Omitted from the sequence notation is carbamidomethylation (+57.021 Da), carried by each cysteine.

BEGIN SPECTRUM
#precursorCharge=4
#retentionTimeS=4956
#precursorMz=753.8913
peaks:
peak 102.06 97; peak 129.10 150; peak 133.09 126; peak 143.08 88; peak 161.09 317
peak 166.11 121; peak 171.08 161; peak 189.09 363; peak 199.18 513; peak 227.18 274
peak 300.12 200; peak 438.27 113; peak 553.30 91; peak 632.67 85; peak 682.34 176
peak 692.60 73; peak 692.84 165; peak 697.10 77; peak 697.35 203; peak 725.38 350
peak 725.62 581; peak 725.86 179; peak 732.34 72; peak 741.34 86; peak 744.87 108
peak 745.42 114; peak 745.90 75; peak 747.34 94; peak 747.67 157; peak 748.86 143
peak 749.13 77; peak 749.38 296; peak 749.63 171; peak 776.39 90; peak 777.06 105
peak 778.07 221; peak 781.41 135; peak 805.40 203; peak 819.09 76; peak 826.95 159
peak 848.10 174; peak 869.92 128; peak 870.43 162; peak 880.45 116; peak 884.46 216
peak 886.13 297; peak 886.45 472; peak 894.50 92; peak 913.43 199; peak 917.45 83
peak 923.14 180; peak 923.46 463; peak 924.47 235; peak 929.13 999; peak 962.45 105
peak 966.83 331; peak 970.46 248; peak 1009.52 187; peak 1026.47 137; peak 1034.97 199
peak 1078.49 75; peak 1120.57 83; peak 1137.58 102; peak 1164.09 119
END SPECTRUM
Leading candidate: ILENSKSQTDKDYYQLQAILEAERR as its M+1 isotope 90%
Modified residues: none | Backbone bonds with an ion: 12 of 24 | Protein: Rho-associated protein kinase 1 (ROCK1, Q13464) | Position in protein: 591-615 | Precursor neutral mass: 3011.536 Da (M+1 peak)
Marked peaks: y2^2+ at 166.11, y12^2+ at 745.42, y13^2+ at 826.95, y14^2+ at 884.46, y15^3+ at 632.67, y18^2+ at 1120.57, y19^2+ at 1164.09, y19^3+ at 776.39, y20^3+ at 819.09, y21^3+ at 848.10, y22^3+ at 886.13, y23^3+ at 929.13, y23^4+ at 697.10, y24^3+ at 966.83, y24^4+ at 725.38, b2 at 227.18, a2 at 199.18, prec-H2O^4+ at 749.13, prec-NH3^4+ at 749.38, imm E at 102.06, y23^4+ iso1 at 697.35, prec-NH3^4+ iso1 at 749.63

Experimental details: Sample source (organism): Homo sapiens. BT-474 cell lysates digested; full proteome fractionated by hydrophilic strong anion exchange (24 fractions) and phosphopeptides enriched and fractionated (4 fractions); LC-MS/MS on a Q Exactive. Digest: trypsin. Acquired with HCD fragmentation.